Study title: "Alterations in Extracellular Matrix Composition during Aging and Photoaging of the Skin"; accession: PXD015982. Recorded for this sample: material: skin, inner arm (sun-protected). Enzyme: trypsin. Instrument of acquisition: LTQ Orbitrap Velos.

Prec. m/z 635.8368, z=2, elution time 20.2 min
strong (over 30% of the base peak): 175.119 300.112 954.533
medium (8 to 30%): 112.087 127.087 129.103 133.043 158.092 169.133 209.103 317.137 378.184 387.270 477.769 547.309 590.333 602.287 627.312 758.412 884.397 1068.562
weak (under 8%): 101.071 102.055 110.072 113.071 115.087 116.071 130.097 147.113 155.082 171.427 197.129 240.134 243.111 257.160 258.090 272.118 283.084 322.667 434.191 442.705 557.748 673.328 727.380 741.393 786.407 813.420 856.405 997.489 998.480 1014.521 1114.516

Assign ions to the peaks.
175.119 y(1), 387.270 y(3), 758.412 y(6), 954.533 y(8), 477.769 y(8)^2, 317.137 b(2), 378.184 b(6)^2, 884.397 b(7), 442.705 b(7)^2, 997.489 b(8), 158.092 y(1)-NH3, 257.160 y(2)-NH3, 741.393 y(6)-NH3, 547.309 y(9)-NH3^2, 300.112 b(2)-NH3, 434.191 b(7)-NH3^2, 133.043 a(1), 856.405 a(7), 169.133 internal PV-CO, 197.129 internal PV, 101.071 Imm-Q, 102.055 Imm-E, 112.087 Imm-R-NH3

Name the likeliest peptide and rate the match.
#1 C[Carbamidomethyl]RPVNQEIVR	0.99

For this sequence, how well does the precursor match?
Calculation gives m/z 635.8379, hence an error of -1.7 ppm.

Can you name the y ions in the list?
y1, y3, y6 and y8.

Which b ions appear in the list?
b2, b6, b7 and b8.